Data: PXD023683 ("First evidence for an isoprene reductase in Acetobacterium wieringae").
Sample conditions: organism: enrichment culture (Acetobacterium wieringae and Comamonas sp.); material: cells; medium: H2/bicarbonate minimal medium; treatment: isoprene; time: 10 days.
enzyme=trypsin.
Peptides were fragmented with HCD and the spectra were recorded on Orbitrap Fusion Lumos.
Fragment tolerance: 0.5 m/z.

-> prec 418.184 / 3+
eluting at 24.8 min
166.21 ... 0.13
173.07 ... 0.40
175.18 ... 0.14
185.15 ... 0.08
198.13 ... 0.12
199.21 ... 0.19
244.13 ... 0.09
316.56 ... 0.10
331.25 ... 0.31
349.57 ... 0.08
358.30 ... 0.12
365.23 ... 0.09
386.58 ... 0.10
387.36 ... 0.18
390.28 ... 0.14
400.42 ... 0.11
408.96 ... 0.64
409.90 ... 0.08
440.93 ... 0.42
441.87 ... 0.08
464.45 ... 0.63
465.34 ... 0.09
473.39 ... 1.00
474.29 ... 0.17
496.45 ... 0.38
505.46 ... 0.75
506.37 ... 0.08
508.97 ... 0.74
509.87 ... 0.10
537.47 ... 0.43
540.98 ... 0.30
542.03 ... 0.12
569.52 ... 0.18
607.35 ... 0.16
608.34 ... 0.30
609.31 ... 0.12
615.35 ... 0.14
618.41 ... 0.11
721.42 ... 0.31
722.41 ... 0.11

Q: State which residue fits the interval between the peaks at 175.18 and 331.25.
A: For a gap of 156.07, the match is arginine (R), with residue mass 156.10.

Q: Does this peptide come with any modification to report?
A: Yes, modified as follows: oxidation on M6.

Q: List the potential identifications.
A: DGAETM[Oxidation]WDRR
Conf.: near certain, 99%
Other contenders: -

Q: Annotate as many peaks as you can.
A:
- y2²⁺, 166.21
- b2, 173.07
- y1, 175.18
- b3, 244.13
- y2, 331.25
- y5²⁺, 390.28
- y6²⁺, 440.93
- y7²⁺, 505.46
- y8²⁺, 540.98
- y9²⁺, 569.52
- y4-NH3, 615.35

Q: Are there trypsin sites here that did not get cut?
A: 1 missed: after R9.

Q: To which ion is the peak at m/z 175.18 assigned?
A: The ion observed at m/z 175.18 is y1. It represents the last residue (R), charge 1+.